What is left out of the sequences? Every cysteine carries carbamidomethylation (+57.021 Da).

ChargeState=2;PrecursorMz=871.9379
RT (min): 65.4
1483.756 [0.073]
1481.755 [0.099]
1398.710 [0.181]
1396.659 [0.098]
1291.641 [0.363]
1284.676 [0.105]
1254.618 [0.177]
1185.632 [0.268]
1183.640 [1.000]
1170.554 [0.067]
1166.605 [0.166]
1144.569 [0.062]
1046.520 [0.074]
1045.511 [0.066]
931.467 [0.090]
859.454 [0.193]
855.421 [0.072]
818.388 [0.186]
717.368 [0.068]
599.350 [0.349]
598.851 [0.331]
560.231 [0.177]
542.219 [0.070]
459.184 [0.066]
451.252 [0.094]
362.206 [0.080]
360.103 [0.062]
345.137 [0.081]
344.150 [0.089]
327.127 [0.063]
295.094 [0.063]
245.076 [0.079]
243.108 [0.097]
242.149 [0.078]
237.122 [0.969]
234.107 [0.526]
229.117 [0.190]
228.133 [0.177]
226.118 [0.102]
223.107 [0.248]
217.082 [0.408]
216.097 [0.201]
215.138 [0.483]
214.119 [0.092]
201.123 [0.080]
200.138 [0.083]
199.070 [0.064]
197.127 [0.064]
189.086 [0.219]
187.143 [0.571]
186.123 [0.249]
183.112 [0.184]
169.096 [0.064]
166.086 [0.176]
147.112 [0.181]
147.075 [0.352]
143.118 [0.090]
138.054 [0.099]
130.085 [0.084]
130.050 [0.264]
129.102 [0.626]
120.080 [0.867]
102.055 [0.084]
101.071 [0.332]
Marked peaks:
147.075	y1
234.107	y2
859.454	y7
1183.640	y10
1284.676	y11
1398.710	y12
217.082	b2
345.137	b3
459.184	b4
560.231	b5
1396.659	b12
130.050	y1-NH3
216.097	y2-H2O
1166.605	y10-NH3
199.070	b2-H2O
327.127	b3-H2O
542.219	b5-H2O
189.086	a2
101.071	imm(Q)
102.055	imm(E)
Possible identities: {"SEQNTPQVREINISQ": "99%"}
PTMs: none | Monoisotopic mass: 1741.8595 Da | Precursor mass error: +1.0 ppm | Share of listed intensity explained: 35% | Bond coverage: 8 of 14 | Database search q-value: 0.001 | Organism: Bacillus subtilis | Precursor neutral mass: 1741.861 Da | Termini: one end was not made by the enzyme | Stretches of unproven order: S1-E2, P6-V8, R9-N12

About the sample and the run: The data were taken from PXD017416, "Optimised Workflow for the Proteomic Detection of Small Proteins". The sample was prepared from Bacillus subtilis subsp. subtilis str. 168. The sample: strain: 168 trp+; material: cells (intracellular proteins); extract: Lys-C digest; method: Q Exactive, HCD. The experiment used HCD for fragmentation.